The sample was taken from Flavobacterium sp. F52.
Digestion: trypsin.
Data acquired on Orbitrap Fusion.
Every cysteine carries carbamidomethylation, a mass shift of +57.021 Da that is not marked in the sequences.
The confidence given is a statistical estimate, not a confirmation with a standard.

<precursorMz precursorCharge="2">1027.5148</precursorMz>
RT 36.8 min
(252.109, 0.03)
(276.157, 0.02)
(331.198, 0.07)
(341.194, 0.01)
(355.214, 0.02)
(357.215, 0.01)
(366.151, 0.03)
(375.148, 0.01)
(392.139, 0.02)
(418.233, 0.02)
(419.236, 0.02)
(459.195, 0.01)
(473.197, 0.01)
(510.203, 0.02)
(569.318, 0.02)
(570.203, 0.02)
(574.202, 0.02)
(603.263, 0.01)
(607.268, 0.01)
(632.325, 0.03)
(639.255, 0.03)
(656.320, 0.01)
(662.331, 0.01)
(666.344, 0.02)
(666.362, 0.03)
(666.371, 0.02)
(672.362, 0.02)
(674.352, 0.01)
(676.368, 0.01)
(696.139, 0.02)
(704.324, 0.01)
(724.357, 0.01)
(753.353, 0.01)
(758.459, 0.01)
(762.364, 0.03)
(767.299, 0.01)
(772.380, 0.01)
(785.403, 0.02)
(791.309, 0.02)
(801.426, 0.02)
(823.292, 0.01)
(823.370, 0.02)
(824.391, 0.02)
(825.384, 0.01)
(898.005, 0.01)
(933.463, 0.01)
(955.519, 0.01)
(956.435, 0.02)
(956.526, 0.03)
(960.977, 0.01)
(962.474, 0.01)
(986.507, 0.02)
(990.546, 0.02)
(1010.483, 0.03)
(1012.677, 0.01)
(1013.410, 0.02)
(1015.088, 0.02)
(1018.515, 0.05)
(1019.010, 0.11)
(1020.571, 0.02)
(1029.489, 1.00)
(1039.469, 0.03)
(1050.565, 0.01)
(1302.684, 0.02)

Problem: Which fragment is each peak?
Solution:
y3	331.198
y4	418.233
y13	1302.684
b2	252.109
b3	366.151
b5	639.255
b7	823.370
b9	1039.469
b14^2	762.364
b14-H2O^2	753.353
prec-H2O^2	1018.515
prec-NH3^2	1019.010

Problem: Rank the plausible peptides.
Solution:
* HNNWSLATDTGVNLLSPSK (0.99)

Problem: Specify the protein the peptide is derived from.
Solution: Glutamine synthetase (NU08_3715, A0A444VUJ3, Flavobacterium anhuiense), residues 342 to 360; it is shared, with other genes numbering 1.

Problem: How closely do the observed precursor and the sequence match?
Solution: -3.8 ppm, based on a calculated m/z of 1027.5187.

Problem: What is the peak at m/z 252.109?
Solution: At m/z 252.109 the ion is b2, which denotes the first 2 residues (HN), charge 1+.

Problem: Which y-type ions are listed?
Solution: y3, y4 and y13.